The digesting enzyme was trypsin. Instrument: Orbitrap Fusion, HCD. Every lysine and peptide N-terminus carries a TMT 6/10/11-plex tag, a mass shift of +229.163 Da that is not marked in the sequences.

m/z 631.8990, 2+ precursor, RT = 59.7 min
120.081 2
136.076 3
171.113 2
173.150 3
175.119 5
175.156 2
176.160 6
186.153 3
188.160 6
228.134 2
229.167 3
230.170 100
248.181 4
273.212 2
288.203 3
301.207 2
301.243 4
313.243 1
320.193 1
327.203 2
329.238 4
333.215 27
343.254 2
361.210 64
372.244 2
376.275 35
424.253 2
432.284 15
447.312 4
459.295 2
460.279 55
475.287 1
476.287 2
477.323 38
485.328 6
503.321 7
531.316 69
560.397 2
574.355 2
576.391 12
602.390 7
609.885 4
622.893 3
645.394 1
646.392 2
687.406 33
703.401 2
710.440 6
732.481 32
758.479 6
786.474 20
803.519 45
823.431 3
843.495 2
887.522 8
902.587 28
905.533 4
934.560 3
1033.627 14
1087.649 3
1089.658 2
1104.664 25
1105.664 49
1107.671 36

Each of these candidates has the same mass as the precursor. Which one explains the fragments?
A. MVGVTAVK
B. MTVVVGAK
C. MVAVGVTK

C

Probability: 0.99
Assignments:
230.170	intact tag
531.316	b3
361.210	b1
460.279	b2
803.519	y6
477.323	y2
376.275	y1
687.406	b5
732.481	y5
902.587	y7
333.215	a1
786.474	b6
432.284	a2
576.391	y3
887.522	b7
503.321	a3
758.479	a6
622.893	precursor-H2O 2+
327.203	internal-VAVG
228.134	internal-AVG
171.113	internal-VA